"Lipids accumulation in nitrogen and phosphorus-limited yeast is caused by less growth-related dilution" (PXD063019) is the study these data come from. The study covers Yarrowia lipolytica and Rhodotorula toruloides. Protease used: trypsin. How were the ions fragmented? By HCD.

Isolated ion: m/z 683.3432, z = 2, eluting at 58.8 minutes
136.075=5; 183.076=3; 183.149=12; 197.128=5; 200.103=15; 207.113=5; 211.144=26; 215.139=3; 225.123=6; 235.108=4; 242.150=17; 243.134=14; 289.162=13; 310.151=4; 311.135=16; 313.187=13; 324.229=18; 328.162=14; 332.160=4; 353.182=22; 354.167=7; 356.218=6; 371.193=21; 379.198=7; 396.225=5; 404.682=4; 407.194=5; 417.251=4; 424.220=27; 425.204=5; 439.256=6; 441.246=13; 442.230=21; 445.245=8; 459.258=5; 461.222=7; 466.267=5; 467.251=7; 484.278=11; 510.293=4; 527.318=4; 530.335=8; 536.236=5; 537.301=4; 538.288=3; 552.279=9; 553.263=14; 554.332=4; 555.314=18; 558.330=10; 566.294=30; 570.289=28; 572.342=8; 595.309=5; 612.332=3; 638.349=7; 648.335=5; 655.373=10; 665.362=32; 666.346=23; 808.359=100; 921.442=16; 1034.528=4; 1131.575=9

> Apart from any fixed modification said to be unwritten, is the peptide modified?
None.

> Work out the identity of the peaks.
ion	m/z
y8	808.359
y11++	566.294
int. PLL	324.229
y9	921.442
y3	289.162
b5	558.330
b6	655.373
y11	1131.575
a5	530.335
b4	445.245
y9++	461.222
imm. Y	136.075
a2	207.113
b3	332.160
a4	417.251
y8++	404.682
y10	1034.528
b2	235.108

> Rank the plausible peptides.
YAPLLPSYGDGGR [near certain]

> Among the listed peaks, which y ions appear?
y3, y8, y9, y10 and y11.